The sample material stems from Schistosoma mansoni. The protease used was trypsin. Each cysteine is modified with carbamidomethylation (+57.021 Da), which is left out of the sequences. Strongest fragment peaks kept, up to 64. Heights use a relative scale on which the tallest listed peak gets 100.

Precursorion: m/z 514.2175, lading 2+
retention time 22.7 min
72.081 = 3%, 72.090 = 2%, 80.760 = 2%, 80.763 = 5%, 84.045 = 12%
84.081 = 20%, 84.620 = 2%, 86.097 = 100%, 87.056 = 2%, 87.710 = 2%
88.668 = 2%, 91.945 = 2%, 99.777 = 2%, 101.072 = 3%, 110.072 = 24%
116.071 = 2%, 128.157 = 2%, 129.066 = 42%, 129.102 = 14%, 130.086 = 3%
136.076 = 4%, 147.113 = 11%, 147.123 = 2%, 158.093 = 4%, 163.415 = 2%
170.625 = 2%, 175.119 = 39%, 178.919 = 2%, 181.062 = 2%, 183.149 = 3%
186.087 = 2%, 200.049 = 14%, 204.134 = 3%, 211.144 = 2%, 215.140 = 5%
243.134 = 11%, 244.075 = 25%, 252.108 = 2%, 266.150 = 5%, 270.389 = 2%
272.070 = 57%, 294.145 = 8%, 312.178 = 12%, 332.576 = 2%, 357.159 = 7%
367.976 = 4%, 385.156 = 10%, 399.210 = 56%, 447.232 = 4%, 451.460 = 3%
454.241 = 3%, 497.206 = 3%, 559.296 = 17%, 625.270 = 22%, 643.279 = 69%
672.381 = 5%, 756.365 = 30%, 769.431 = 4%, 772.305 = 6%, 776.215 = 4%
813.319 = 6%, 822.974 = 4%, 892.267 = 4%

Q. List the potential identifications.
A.
1) (-17.03)-QCLEDSHR: 99%

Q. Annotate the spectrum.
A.
84.045	a1
86.097	imm L/I
101.072	imm Q
110.072	imm H
158.093	y1-NH3
175.119	y1
215.140	LE-CO internal
243.134	LE internal
244.075	a2
272.070	b2
312.178	y2
357.159	a3
385.156	b3
399.210	y3
497.206	y4-NH3
625.270	y5-H2O
643.279	y5
756.365	y6